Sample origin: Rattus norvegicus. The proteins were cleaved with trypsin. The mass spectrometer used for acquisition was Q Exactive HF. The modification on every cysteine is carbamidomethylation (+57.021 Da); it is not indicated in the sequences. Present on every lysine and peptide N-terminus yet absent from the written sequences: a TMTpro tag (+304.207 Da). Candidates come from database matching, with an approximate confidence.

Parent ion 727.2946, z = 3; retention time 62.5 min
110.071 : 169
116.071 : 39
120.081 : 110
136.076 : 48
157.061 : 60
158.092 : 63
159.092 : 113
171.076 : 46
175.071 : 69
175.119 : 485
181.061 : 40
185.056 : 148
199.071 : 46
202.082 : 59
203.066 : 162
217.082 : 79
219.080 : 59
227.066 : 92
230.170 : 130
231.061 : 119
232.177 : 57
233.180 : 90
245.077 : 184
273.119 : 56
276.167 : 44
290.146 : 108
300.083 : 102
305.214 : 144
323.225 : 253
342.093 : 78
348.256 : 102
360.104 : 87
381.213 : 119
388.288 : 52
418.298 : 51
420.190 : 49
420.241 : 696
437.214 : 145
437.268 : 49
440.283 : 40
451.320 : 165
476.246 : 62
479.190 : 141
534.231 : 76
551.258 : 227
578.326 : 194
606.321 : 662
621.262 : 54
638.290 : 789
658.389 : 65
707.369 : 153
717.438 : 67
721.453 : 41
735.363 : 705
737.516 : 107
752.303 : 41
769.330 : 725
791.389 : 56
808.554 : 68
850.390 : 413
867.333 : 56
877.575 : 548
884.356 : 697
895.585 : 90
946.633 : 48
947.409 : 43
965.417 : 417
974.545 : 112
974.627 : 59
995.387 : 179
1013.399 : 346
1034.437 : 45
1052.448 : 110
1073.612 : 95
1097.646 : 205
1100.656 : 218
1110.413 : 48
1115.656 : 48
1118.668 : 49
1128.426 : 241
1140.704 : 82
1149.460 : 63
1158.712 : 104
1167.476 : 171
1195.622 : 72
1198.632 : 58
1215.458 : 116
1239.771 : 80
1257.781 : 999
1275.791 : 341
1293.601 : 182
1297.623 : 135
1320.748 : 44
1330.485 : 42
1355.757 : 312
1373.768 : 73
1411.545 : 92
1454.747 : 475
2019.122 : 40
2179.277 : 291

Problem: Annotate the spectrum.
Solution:
120.081  imm. F
158.092  y1-17
159.092  imm. W
175.071  int. DS-28
175.119  y1
185.056  int. DS-18
202.082  int. SN
203.066  int. DS
217.082  int. ED-28
219.080  int. MS
227.066  int. ED-18
231.061  int. DD
245.077  int. ED
273.119  y2-17
290.146  y2
305.214  tag ion
342.093  int. EDD-18
360.104  int. EDD
420.190  y3-17
420.241  b1
437.214  y3
534.231  y4-17
551.258  y4
578.326  a2
606.321  b2
621.262  y5-17
638.290  y5
707.369  a3
735.363  b3
752.303  y6-17
769.330  y6
850.390  b4
867.333  y7-17
884.356  y7
947.409  b5-18
965.417  b5
995.387  y8-18
1013.399  y8
1034.437  b6-18
1052.448  b6
1110.413  y9-18
1128.426  y9
1149.460  b7-18
1167.476  b7
1215.458  y10
1330.485  y11
1411.545  b9

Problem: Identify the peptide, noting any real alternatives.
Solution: DWEDDSDEDMSNFDR, 0.99

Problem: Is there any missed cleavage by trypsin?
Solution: No site was missed.

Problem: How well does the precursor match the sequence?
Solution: The calculated m/z equals 727.2942; accordingly, the error equals +0.5 ppm.

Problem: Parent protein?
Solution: Prostaglandin E synthase 3 (Ptges3, P83868), residues 108 to 122; it is shared, with other genes numbering 1.

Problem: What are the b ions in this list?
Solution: b1, b2, b3, b4, b5, b6, b7 and b9.